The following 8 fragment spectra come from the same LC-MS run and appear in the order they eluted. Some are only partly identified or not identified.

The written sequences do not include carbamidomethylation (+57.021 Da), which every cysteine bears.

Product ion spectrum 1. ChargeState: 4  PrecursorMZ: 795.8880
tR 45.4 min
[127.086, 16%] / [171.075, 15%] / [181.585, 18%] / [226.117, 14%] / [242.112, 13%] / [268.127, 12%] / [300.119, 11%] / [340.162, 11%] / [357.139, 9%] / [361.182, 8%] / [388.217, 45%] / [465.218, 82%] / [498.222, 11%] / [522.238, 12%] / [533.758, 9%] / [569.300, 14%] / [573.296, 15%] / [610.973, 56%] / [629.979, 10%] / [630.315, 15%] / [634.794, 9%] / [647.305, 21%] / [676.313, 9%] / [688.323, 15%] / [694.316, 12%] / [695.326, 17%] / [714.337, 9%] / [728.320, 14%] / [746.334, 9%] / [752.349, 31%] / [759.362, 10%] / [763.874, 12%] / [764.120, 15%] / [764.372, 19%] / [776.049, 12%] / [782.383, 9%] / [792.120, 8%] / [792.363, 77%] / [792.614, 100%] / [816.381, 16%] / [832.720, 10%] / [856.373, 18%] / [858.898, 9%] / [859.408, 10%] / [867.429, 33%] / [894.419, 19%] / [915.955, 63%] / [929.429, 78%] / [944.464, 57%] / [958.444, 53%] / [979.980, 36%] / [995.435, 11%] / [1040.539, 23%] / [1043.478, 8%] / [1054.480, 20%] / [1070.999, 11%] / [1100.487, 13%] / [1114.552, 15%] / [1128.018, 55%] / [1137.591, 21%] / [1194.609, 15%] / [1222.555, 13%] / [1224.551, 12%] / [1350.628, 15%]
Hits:
1. GAP[Oxidation]GEKGEGGPP[Oxidation]GVAGPP[Oxidation]GGSGPAGPP[Oxidation]GPQGVKGER, speculative, 35%
Observed mass: 3179.523 Da
Annotation: 226.117: int AGP, 242.112: b3, 268.127: int GPP[Oxidation], 300.119: int P[Oxidation]GE, 340.162: int GPQG, 361.182: y3, 569.300: y11^2, 610.973: y20^3, 629.979: y21^3, 630.315: y21^3 13C, 647.305: b15^2, 763.874: y34^4, 764.120: y34^4 13C, 764.372: y34^4 13C2, 782.383: y17^2, 856.373: b10, 867.429: y19^2, 915.955: y20^2, 944.464: y21^2, 958.444: b23^2, 979.980: y22^2, 1040.539: y10, 1070.999: b26^2, 1114.552: y25^2, 1137.591: y11, 1194.609: y12, 1222.555: b14, 1350.628: b16

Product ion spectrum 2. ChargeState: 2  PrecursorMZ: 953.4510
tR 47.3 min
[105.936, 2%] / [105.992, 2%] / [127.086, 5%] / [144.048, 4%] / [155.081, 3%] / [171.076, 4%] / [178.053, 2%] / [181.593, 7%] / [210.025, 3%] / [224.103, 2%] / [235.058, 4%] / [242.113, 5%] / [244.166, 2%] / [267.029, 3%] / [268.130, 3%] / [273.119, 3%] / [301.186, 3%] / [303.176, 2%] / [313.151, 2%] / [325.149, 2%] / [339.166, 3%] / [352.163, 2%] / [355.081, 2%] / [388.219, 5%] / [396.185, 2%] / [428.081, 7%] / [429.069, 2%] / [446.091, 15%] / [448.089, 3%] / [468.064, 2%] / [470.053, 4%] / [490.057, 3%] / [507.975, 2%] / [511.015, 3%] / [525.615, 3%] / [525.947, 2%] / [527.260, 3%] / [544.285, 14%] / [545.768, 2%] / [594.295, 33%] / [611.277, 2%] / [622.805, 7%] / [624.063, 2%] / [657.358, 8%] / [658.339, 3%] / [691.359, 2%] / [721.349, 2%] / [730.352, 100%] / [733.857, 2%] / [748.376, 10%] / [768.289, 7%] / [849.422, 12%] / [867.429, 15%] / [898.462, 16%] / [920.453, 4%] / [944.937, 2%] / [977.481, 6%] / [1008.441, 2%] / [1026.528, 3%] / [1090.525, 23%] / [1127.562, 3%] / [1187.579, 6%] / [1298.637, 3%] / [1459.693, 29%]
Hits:
1. DGPP[Oxidation]GPAGNTGAPGSP[Oxidation]GVSGPK, speculative, 35%
Observed mass: 1904.887 Da
Annotation: 242.113: a3, 244.166: y2, 301.186: y3, 388.219: y4, 657.358: y7, 733.857: y17^2, 867.429: y20^2, 898.462: y10, 944.937: precursor-17^2, 1008.441: b12, 1026.528: y12, 1127.562: y13, 1298.637: y15

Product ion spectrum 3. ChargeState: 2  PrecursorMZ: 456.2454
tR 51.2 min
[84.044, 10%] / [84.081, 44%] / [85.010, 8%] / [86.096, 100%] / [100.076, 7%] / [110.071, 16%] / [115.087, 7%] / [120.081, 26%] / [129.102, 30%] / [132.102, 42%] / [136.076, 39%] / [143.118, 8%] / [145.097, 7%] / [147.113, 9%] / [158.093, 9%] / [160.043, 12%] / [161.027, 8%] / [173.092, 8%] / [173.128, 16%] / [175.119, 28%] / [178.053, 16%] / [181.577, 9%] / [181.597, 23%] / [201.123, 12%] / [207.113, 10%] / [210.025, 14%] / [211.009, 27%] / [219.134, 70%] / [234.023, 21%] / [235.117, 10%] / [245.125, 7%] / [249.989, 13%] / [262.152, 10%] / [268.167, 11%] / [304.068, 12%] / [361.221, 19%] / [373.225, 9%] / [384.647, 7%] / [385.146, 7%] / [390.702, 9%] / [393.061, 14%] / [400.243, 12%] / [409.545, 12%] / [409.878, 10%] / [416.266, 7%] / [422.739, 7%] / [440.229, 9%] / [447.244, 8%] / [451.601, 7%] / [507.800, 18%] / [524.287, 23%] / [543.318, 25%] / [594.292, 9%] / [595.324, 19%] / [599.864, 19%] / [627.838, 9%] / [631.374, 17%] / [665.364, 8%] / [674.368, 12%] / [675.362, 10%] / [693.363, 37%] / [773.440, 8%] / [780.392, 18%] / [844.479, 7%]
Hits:
1. KASYSGVSL, speculative, 25%
Observed mass: 910.476 Da
Annotation: 84.081: imm. K-17, 86.096: imm. L/I, 132.102: y1, 136.076: imm. Y, 201.123: y2-18, 219.134: y2, 390.702: b8^2, 447.244: precursor-18^2, 594.292: b6, 665.364: a7, 675.362: b7-18, 693.363: b7, 780.392: b8

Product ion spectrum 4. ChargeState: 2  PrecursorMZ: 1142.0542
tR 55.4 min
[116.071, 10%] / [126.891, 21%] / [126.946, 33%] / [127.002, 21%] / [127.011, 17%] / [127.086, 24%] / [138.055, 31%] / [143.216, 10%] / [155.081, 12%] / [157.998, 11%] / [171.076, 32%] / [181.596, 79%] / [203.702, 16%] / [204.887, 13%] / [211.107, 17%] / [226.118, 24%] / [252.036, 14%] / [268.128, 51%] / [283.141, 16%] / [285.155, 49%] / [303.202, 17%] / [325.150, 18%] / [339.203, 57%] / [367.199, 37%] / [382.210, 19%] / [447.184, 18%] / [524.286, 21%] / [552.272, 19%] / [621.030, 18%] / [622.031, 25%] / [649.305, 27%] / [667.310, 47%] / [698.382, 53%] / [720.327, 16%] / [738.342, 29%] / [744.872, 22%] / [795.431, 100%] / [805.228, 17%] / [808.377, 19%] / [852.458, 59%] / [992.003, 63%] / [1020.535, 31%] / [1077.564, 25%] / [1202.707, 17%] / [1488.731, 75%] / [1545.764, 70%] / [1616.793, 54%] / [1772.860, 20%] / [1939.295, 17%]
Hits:
1. GEGGPP[Oxidation]GVAGPP[Oxidation]GGSGPAGPP[Oxidation]GPQGVK, speculative, 30%
Observed mass: 2282.094 Da
Annotation: 127.086: int GP-28, 155.081: int GP, 171.076: int P[Oxidation]G, 211.107: int PP[Oxidation], 226.118: int PQ, 268.128: int GPP[Oxidation], 283.141: int GPQ, 285.155: int QGV, 303.202: y3, 325.150: int GGPP[Oxidation], 367.199: int PP[Oxidation]GV, 382.210: int PQGV, 552.272: int P[Oxidation]GPQGV, 649.305: b8-18, 667.310: b8, 698.382: y7, 720.327: b9-18, 738.342: b9, 744.872: y17^2, 795.431: y8, 852.458: y9, 992.003: y23^2, 1020.535: y11, 1077.564: y12, 1488.731: y17, 1545.764: y18, 1616.793: y19, 1772.860: y21

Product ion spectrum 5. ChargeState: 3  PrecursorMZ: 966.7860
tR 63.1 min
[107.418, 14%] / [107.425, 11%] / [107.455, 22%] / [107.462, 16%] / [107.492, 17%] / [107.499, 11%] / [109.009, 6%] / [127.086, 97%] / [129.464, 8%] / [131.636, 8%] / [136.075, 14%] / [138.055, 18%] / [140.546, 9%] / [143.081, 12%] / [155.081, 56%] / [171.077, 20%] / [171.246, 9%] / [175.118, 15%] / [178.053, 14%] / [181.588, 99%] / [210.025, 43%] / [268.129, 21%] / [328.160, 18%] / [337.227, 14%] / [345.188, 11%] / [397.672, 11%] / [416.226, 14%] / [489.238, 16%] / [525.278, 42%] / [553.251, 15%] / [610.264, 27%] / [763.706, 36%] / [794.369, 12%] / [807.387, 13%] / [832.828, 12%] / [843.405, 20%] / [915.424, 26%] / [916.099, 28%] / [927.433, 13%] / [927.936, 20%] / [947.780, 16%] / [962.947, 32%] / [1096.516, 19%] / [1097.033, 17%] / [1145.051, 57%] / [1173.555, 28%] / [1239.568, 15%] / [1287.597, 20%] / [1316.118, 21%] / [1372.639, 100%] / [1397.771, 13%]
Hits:
1. GPP[Oxidation]GPMGPPGLAGPP[Oxidation]GESGREGAPGAEGSP[Oxidation]GR, speculative, 35%
Observed mass: 2897.336 Da
Annotation: 127.086: a2, 143.081: int P[Oxidation]G-28, 155.081: b2, 171.077: int P[Oxidation]G, 175.118: y1, 268.129: b3, 328.160: y3-17, 345.188: y3, 489.238: y5, 553.251: b6, 610.264: b7, 843.405: y9, 915.424: y30^3, 927.433: y20^2, 927.936: y20^2 13C, 947.780: y31^3, 962.947: y21^2, 1096.516: y24^2, 1145.051: y25^2, 1173.555: y26^2, 1239.568: y13-17, 1287.597: y28^2, 1316.118: y29^2, 1372.639: y30^2

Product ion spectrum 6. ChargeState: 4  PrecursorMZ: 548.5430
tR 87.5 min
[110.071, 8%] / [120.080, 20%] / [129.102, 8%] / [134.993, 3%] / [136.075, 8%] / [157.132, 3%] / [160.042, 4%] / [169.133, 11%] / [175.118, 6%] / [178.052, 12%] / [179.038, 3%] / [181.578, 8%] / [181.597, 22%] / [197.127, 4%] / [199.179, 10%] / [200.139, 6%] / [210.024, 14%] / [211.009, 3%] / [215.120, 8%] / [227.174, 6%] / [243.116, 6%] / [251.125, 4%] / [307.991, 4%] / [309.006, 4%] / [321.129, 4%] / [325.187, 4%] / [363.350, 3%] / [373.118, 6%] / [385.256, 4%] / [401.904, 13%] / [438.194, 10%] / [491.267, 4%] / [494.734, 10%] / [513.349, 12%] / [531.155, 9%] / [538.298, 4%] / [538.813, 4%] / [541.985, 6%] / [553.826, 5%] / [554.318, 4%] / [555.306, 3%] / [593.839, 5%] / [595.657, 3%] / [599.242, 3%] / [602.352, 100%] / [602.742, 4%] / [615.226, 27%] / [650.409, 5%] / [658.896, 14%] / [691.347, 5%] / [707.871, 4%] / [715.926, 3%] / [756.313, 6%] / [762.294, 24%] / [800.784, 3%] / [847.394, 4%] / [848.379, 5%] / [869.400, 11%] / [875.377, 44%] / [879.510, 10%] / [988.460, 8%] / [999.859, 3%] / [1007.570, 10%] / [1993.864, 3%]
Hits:
1. M[Oxidation]IPCD[Dehydrated]FLIPVQTQHPIRK, fair, 70%
2. MIP[Oxidation]CD[Dehydrated]FLIPVQTQHPIRK, speculative, 5%
Observed mass: 2190.143 Da
Annotation under the best match: 110.071: imm. H, 120.080: imm. F, 129.102: y1-18, 197.127: b2-64, 199.179: int LI-28, 200.139: y3-17^2, 227.174: int LI, 243.116: b2-18, 325.187: int PVQ, 401.904: y10^3, 513.349: y4, 553.826: y9^2, 593.839: y10-17^2, 602.352: y10^2, 615.226: b5, 650.409: y5, 658.896: y11^2, 691.347: int PVQTQH, 762.294: b6, 875.377: b7, 879.510: y7, 988.460: b8, 1007.570: y8

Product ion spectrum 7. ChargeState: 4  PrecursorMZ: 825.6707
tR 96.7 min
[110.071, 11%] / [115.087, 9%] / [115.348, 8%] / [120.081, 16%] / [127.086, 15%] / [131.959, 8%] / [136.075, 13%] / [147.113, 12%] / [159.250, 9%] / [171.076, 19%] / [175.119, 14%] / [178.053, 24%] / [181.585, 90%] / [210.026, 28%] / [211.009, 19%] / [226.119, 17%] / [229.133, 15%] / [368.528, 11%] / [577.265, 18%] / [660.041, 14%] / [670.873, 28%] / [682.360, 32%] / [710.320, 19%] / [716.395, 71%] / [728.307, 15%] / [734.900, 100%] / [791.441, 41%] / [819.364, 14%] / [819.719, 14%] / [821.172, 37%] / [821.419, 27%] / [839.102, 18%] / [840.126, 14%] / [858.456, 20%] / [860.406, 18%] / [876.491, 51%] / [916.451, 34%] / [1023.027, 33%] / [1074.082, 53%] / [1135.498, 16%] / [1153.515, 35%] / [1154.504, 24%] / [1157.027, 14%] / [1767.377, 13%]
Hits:
1. GPSGEAGTAGPP[Oxidation]GTP[Oxidation]GPQGLLGAP[Oxidation]GILGLP[Oxidation]GSRGER, speculative, 30%
Observed mass: 3298.654 Da
Annotation: 127.086: a2, 171.076: int P[Oxidation]G, 175.119: y1, 226.119: int PQ, 670.873: y13^2, 710.320: b9-18, 716.395: y22^3, 734.900: y15^2, 791.441: y16^2, 821.172: precursor-18^4, 821.419: precursor-17^4, 876.491: y18^2, 1074.082: y22^2, 1135.498: b14-18, 1153.515: b14

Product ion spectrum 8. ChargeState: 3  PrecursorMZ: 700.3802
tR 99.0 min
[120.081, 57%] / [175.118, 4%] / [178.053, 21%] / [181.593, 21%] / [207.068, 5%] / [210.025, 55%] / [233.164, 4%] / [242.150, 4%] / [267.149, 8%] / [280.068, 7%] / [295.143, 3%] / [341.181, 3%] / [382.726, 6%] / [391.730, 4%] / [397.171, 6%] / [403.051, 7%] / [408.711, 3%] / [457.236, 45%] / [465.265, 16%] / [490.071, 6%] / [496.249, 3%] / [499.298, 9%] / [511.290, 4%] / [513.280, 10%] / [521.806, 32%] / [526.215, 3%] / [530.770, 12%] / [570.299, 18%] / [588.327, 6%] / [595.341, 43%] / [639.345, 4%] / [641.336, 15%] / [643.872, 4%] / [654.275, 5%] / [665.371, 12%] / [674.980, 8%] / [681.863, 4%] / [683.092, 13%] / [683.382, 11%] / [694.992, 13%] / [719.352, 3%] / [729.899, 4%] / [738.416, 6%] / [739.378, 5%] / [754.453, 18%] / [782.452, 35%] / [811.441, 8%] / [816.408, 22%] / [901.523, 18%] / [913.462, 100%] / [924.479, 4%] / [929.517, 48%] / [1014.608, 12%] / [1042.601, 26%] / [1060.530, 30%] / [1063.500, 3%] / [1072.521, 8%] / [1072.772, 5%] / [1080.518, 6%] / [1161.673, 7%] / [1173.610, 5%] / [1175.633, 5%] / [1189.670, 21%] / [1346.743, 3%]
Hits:
1. GLP[Oxidation]GVAGAVGEPGPLGIAGPP[Oxidation]GAR, speculative, 35%
Observed mass: 2098.119 Da
Annotation: 175.118: y1, 341.181: b4, 496.249: y5-17, 511.290: b6, 513.280: y5, 570.299: y6, 588.327: y13^2, 639.345: b8, 641.336: y7, 738.416: b9, 811.441: y9, 924.479: b11, 1060.530: b13-18, 1175.633: y13

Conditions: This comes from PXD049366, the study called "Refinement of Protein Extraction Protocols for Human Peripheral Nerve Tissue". Biological source: Homo sapiens. Enzyme used for proteolysis: trypsin. For these measurements the instrument was Orbitrap Eclipse and fragmentation was done by HCD.